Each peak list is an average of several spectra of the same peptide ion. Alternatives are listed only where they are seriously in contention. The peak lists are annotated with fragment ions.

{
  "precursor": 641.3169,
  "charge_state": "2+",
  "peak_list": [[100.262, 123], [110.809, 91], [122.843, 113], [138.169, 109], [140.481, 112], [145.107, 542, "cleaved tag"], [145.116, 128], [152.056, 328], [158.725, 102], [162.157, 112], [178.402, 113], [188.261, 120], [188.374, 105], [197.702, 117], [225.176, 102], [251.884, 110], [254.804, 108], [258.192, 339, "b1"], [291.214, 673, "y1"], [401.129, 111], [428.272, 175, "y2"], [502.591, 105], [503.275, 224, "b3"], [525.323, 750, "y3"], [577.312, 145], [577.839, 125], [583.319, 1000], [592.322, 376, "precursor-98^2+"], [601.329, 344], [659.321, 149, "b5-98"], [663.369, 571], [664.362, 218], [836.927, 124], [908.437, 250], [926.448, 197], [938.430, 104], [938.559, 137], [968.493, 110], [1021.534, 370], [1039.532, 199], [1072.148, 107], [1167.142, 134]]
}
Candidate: [+144.1021]-IMNSS[+79.9663]PHK[+144.1021] (confidence 0.80); else [+144.1021]-IMNS[+79.9663]SPHK[+144.1021] (confidence 0.20)

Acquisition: Species: Plasmodium falciparum. Fragmented using HCD.